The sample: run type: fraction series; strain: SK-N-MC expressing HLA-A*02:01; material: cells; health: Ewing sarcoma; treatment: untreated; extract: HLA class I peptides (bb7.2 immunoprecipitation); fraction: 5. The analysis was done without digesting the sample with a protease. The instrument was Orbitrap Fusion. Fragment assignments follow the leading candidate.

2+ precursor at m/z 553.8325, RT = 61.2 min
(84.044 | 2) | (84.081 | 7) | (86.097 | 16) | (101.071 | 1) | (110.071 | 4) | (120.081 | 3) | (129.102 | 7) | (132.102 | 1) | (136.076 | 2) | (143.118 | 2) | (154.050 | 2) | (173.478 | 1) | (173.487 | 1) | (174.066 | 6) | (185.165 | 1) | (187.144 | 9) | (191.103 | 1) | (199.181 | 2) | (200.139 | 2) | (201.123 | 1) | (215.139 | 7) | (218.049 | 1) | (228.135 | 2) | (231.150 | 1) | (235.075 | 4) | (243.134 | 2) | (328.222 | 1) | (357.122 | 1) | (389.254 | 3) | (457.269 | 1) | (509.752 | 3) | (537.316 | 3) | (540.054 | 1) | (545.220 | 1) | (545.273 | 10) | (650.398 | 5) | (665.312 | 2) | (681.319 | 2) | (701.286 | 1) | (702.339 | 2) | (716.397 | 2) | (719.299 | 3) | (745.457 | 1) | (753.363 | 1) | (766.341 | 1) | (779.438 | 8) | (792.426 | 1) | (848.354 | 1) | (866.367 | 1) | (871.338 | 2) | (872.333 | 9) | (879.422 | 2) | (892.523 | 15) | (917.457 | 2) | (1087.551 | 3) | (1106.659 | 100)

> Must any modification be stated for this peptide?
No modifications to list.

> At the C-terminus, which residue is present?
Phenylalanine, symbol F.

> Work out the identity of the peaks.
{"y4": 537.316, "y5 +I": 650.398, "y6 +E": 779.438, "y7 +L": 892.523, "b2 +TL": 215.139, "b3 +L": 328.222, "b4 +E": 457.269, "a2": 187.144, "p": 1106.659, "imm E-H2O": 84.044, "imm K-NH3": 84.081, "imm L/I": 86.097, "imm F": 120.081}

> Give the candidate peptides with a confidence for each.
TLLEISKRF
Estimated probability: 0.85
Alternatives: TLLGKHELVP (0.10)
The fragments do not clearly separate these candidates.

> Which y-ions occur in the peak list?
y4, y5, y6 and y7.

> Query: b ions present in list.
b2, b3 and b4.

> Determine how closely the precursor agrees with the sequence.
Theoretical m/z 553.8320; mass error +0.8 ppm.

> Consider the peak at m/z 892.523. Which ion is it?
At m/z 892.523: y7, corresponding to the last 7 residues (LEISKRF), charge 1+.